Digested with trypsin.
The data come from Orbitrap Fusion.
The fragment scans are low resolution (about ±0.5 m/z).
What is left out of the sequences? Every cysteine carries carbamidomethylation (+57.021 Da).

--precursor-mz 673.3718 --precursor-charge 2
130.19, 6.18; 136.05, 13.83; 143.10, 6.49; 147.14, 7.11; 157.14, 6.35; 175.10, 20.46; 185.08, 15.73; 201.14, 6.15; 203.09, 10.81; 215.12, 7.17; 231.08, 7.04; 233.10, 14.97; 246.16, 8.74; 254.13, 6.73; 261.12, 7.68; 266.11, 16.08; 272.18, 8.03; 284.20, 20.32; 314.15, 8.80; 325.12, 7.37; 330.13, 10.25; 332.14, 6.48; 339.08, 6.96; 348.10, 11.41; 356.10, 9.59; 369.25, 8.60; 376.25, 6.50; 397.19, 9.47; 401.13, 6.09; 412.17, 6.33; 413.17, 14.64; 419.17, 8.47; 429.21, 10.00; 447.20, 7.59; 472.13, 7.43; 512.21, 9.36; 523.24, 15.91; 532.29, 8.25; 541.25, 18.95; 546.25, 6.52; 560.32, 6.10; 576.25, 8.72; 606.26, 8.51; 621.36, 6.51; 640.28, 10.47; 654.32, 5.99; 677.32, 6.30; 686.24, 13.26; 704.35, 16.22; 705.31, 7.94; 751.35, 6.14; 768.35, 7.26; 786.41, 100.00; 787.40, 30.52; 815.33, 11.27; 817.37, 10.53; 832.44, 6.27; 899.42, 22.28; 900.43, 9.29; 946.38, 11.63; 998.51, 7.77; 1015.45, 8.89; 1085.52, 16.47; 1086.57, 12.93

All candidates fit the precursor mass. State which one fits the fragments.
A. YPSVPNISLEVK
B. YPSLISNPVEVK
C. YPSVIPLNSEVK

Answer: C
Matching the b and y ions to the spectrum gives 8 for A, 6 for B and 11 for C.

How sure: secure, 99%
Identified fragments: 147.14 (y1); 233.10 (a2); 246.16 (y2); 261.12 (b2); 330.13 (b3-H2O); 348.10 (b3); 419.17 (a4); 429.21 (b4-H2O); 447.20 (b4); 532.29 (a5); 560.32 (b5); 576.25 (y5); 768.35 (y7-H2O); 786.41 (y7); 787.40 (y7 13C); 899.42 (y8); 900.43 (y8 13C); 998.51 (y9); 1085.52 (y10); 1086.57 (y10 13C)